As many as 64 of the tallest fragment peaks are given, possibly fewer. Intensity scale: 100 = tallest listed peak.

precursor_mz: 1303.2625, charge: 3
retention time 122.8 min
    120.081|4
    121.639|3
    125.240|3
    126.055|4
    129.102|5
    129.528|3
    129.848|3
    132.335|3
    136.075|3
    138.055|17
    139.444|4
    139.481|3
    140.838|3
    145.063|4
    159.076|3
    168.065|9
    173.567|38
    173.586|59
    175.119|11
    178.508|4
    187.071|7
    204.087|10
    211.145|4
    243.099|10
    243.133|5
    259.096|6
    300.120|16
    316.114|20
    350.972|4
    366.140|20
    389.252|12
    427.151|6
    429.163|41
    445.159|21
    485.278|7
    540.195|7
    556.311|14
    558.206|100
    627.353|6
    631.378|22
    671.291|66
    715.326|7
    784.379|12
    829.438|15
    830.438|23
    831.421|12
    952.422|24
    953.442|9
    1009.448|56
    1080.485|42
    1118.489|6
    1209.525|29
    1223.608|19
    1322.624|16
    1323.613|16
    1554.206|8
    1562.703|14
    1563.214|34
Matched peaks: [(175.119, "y1"), (389.252, "y3"), (631.378, "y5"), (952.422, "y8"), (1009.448, "y9"), (1080.485, "y10"), (1209.525, "y11"), (1322.624, "y12"), (1562.703, "y29^2"), (243.099, "b2"), (300.120, "b3"), (429.163, "b4"), (558.206, "b5"), (671.291, "b6"), (784.379, "b7"), (1554.206, "y29-NH3^2"), (540.195, "b5-H2O"), (145.063, "int. SG"), (159.076, "int. EG-CO"), (187.071, "int. EG"), (211.145, "int. LP"), (243.133, "int. EL"), (259.096, "int. EE"), (316.114, "int. EGE"), (445.159, "int. EGEE"), (1563.214, "y29^2 iso1")]
Suggested sequence: (+42.01)-AEGEELLPLSTSGGDSWEKDLEEALEAGGC(+45.99)DLETLR (0.90)
Calculated mass: 3906.7663 Da | Mass error: -0.2 ppm | Share of listed intensity explained: 64% | From protein: TBC1 domain family member 23 (Tbc1d23, Q8K0F1) | Observed mass: 3906.766 Da | Order not fixed by the main ion series: A1-E2, P8-A24, G29-D31, L32-E33, T34-L35

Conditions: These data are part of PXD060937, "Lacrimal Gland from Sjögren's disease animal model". The sample was obtained from Mus musculus. The sample: material: lacrimal gland; strain: BALB/c; health: healthy control; time: 38 weeks of age; extract: urea lysate, S-Trap tryptic digest. Protein digestion was performed with trypsin. The mass spectrometer used was Orbitrap Fusion ETD, with HCD as the fragmentation method.